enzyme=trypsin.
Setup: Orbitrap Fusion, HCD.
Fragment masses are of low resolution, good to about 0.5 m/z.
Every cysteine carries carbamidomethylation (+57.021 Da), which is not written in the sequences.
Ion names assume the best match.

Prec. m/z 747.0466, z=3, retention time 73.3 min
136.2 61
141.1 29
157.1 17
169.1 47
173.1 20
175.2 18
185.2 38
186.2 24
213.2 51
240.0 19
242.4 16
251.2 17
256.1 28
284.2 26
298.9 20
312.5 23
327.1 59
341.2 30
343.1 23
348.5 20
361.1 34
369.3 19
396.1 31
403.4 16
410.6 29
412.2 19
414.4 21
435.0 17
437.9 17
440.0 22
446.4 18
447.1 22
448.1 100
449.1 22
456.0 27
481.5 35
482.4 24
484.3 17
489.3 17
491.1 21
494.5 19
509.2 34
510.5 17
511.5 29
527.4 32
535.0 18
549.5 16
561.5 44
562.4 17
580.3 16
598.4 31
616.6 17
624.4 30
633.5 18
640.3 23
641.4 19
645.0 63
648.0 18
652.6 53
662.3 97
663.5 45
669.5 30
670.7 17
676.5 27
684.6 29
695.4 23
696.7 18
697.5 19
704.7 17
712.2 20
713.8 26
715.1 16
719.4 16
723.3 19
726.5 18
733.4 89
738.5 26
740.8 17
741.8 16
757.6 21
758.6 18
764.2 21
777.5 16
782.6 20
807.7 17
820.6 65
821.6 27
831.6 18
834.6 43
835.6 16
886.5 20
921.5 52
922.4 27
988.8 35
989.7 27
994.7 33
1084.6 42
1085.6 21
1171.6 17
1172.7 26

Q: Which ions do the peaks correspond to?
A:
- 448.1: y4
- 662.3: y6
- 733.4: y7
- 136.2: immonium Y
- 327.1: b4
- 921.5: y9
- 663.5: y6 iso1
- 561.5: y5
- 834.6: y8
- 1084.6: y10
- 361.1: y3
- 527.4: b6
- 598.4: b7
- 669.5: b8
- 141.1: b2-H2O
- 256.1: b3
- 922.4: y9 iso1
- 449.1: y4 iso1
- 414.4: b5
- 1085.6: y10 iso1
- 782.6: b9
- 175.2: y1
- 535.0: b12(2+)
- 484.3: b11(2+)
- 562.4: y5 iso1
- 1171.6: y11
- 157.1: y1-H2O
- 670.7: b8 iso1
- 580.3: b7-H2O
- 835.6: y8 iso1

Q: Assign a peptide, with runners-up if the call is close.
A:
1. ASPASLAALANTSYSTATISADR (very high, 99%)

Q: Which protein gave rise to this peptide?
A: Putative lytic murein transglycosylase (TK0001_5122, A0A2N9AWJ9), residues 52 to 74; it is shared, with other genes numbering 2.

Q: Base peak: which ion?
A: Peak at m/z 448.1, assigned y4: the last 4 residues (SADR), charge 1+.

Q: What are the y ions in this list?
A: y1, y3, y4, y5, y6, y7, y8, y9, y10 and y11.